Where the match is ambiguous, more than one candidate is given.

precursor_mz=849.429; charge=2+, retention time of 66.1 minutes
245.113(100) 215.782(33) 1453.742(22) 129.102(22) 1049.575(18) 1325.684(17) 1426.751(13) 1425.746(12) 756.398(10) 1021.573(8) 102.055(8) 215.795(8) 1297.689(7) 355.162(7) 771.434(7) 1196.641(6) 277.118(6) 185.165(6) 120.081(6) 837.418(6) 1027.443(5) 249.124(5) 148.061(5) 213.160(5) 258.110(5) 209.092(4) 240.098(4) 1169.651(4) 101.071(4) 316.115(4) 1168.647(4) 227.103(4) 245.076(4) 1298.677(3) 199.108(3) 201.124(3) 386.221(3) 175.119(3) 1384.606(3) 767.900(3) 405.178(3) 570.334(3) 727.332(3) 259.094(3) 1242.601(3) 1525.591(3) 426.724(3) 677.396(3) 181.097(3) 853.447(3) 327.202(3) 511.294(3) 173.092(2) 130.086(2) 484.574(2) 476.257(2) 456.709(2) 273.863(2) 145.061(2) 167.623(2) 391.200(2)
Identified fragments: y1 148.061 | y2 245.113 | b2 213.160 | b3 327.202 | b5 570.334 | b7 756.398 | b8 853.447 | b10 1049.575 | b11 1196.641 | b12 1325.684 | b13 1453.742 | y2-18 227.103 | y3-18 355.162 | a2 185.165 | a10 1021.573 | a11 1168.647 | a12 1297.689 | a13 1425.746 | EQ-18 internal 240.098 | FE-28 internal 249.124 | EQ internal 258.110 | FE internal 277.118 | FEQ internal 405.178 | Imm-Q 101.071 | Imm-E 102.055 | Imm-F 120.081 | a11 13C 1169.651 | a13 13C 1426.751
Plausible peptides:
1) LVNSREGPPVFEQPE (confidence 99%)
Formula: C75H116N20O25 | Backbone bonds with an ion: 10 of 14 | Observed mass: 1696.843 Da | Order not shown by the fragments: L1-V2, S4-R5, E6-G7, P9-V10

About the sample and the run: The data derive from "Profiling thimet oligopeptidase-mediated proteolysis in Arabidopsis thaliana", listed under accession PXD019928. Origin (species): Arabidopsis thaliana. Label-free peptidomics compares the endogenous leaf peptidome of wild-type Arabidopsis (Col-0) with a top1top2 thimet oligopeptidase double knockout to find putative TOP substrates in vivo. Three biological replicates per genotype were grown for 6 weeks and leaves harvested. Sample details: strain: Col-0; material: leaf (rosette); genotype: wild type; time: 6 weeks; extract: TCA/acetone extract, SCX peptide enrichment. The peptides result from digestion with trypsin. The measurements were made on Q Exactive HF-X.